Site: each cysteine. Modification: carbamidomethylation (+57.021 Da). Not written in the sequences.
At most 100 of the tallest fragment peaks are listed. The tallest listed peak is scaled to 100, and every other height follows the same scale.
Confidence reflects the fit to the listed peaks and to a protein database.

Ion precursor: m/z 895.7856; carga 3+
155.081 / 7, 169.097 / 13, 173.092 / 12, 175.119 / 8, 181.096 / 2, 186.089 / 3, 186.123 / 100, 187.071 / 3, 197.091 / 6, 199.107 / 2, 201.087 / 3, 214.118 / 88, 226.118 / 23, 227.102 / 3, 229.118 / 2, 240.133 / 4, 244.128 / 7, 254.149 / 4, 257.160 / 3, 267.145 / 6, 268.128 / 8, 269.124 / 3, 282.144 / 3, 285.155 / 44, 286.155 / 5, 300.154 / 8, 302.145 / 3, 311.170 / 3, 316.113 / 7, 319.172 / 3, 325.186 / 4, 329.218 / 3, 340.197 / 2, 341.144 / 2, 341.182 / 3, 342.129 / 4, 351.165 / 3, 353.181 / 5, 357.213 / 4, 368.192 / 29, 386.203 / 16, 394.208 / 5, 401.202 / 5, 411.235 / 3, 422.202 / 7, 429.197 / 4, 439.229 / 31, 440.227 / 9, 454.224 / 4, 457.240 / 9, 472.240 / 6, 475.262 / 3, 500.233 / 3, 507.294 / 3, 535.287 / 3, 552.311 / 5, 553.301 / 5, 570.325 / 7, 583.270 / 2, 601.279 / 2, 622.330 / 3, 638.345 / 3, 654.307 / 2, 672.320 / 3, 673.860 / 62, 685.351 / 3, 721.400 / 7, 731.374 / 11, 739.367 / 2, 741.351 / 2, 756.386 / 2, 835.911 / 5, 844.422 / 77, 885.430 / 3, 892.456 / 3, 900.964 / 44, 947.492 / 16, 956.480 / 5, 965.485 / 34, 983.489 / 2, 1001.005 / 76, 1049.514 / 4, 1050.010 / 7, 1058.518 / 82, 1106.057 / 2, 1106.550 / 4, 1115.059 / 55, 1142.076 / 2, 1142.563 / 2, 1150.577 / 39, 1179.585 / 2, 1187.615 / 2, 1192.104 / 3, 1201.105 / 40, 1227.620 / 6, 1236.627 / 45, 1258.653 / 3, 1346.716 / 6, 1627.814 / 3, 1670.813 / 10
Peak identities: 155.081 [int. AT-H2O] | 173.092 [int. AT] | 175.119 [y(1)] | 186.123 [a(2)] | 187.071 [int. DA] | 197.091 [b(2)-NH3] | 199.107 [int. PE-CO] | 201.087 [int. AE] | 214.118 [b(2)] | 226.118 [int. ATA-H2O] | 227.102 [int. PE] | 229.118 [int. LD] | 244.128 [int. ATA] | 257.160 [a(3)] | 267.145 [b(3)-H2O] | 268.128 [b(3)-NH3] | 285.155 [b(3)] | 300.154 [int. ALD] | 302.145 [y(3)-NH3] | 316.113 [int. DAE] | 319.172 [y(3)] | 342.129 [int. PED] | 357.213 [int. ATAL] | 368.192 [b(4)-H2O] | 386.203 [b(4)] | 401.202 [int. TALD] | 429.197 [int. LDAE] | 439.229 [b(5)-H2O] | 457.240 [b(5)] | 475.262 [y(5)] | 553.301 [b(6)-NH3] | 570.325 [b(6)] | 622.330 [y(6)] | 638.345 [y(12)^2] | 673.860 [y(13)^2] | 685.351 [b(7)] | 721.400 [y(7)] | 731.374 [y(14)^2] | 739.367 [b(8)-NH3] | 756.386 [b(8)] | 835.911 [y(16)-NH3^2] | 844.422 [y(16)^2] | 885.430 [b(9)] | 892.456 [y(17)-NH3^2] | 900.964 [y(17)^2] | 947.492 [y(9)] | 956.480 [y(18)-H2O^2] | 965.485 [y(18)^2] | 1001.005 [y(19)^2] | 1049.514 [y(20)-H2O^2] | 1050.010 [y(20)-NH3^2] | 1058.518 [y(20)^2] | 1106.057 [b(21)^2] | 1106.550 [y(21)-NH3^2] | 1115.059 [y(21)^2] | 1150.577 [y(22)^2] | 1187.615 [y(11)-NH3] | 1192.104 [y(23)-H2O^2] | 1201.105 [y(23)^2] | 1227.620 [y(24)-H2O^2] | 1236.627 [y(24)^2] | 1258.653 [y(12)-NH3] | 1346.716 [y(13)] | 1670.813 [y(16)-NH3]
Leading candidate: NVATALDAELPEDAATRPEVFGVGSR (high, 99%)
Mods: none | Calculated monoisotopic mass: 2684.3406 Da | Error: -2.1 ppm | Intensity explained: 89% | Cleavages seen: 18 of 25 | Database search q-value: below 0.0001 | From protein: Cytochrome c domain-containing protein (SPOA0039, Q5LLJ8) | Organism: Ruegeria pomeroyi | Neutral mass: 2684.335 Da | Residues whose order the peaks leave open: N1-V2, P11-E12, A15-R17, P18-E19, G22-V23, G24-S25

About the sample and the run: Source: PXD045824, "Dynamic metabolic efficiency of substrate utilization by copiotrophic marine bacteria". Species in the dataset: Alteromonas macleodii and Ruegeria pomeroyi DSS-3. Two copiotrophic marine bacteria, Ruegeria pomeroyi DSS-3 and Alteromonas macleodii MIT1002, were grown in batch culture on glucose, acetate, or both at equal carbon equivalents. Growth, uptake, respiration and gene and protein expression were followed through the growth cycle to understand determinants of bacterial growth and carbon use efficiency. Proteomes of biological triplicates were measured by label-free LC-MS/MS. Conditions of this sample: strain: DSS-3; material: cells; medium: acetate. The protease used was trypsin. The peptides were measured on Orbitrap Fusion.